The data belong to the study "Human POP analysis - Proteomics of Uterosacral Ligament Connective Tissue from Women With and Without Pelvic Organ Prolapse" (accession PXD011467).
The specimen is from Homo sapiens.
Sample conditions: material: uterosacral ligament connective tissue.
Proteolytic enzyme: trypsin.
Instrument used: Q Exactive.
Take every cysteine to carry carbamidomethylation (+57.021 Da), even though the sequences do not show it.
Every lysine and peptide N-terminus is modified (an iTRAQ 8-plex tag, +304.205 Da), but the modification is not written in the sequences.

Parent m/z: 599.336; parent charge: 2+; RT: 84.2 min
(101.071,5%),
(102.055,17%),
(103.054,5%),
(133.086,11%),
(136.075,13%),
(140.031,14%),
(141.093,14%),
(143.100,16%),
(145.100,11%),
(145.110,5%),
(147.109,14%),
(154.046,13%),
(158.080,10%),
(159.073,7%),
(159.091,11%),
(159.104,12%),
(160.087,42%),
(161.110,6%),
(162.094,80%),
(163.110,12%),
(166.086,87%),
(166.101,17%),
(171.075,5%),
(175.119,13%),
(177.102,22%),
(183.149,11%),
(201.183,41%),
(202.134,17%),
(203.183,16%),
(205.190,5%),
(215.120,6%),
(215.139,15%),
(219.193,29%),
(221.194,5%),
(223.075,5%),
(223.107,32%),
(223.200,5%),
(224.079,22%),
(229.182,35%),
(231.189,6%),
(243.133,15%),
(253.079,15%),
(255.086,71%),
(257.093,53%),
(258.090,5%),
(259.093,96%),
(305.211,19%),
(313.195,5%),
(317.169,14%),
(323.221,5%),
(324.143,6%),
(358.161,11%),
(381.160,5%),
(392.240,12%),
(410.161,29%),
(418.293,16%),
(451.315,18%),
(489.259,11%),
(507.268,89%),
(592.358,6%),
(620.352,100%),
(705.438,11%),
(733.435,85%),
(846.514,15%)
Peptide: SDLLLEGF (very strong)
Chemical formula: C48[13C]7H88N11[15N]O17
Explained intensity: 34%
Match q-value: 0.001
Marked peaks:
* 102.06 = imm E
* 166.09 = y1
* 223.11 = y2
* 305.21 = cleaved tag
* 392.24 = b1
* 489.26 = b2-H2O
* 507.27 = b2
* 592.36 = a3
* 620.35 = b3
* 705.44 = a4
* 733.44 = b4
* 846.51 = b5